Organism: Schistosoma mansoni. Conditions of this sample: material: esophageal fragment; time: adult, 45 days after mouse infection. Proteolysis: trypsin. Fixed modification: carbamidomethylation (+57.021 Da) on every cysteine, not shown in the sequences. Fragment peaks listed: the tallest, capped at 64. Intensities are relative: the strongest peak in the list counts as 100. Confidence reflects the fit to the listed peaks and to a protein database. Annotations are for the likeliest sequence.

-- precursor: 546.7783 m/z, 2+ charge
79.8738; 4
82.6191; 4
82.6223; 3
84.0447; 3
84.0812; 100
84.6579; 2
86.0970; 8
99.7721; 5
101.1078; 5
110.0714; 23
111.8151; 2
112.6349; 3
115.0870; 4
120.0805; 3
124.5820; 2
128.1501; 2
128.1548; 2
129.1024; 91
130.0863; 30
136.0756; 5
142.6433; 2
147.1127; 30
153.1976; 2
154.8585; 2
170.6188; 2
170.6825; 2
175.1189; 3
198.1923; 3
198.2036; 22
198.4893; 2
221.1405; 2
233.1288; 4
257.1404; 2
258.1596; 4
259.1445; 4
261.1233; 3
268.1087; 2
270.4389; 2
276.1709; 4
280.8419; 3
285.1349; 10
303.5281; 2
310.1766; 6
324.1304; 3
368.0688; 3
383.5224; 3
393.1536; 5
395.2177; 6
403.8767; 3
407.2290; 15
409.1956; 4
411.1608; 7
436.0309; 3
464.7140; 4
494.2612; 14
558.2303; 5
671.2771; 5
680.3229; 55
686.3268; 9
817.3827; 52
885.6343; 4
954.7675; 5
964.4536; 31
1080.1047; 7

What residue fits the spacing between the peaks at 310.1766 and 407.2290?
The distance between the peaks is 97.0524, which fits the residue mass of proline (P), 97.0528.

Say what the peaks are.
  84.0447 Imm-E-H2O
  84.0812 Imm-K-NH3
  101.1078 a1
  110.0714 Imm-H
  120.0805 Imm-F
  129.1024 y1-H2O
  130.0863 y1-NH3
  136.0756 Imm-Y
  147.1127 y1
  233.1288 PY-CO internal
  257.1404 FH-CO internal
  258.1596 b2-H2O
  259.1445 b2-NH3
  261.1233 PY internal
  276.1709 b2
  285.1349 FH internal
  310.1766 y2
  324.1304 HGE internal
  395.2177 b3-H2O
  407.2290 y3
  409.1956 y7(2+)
  411.1608 HGES internal
  494.2612 y4
  680.3229 y6
  686.3268 b6
  817.3827 y7
  964.4536 y8

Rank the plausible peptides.
#1 KFHGESPYK (99%)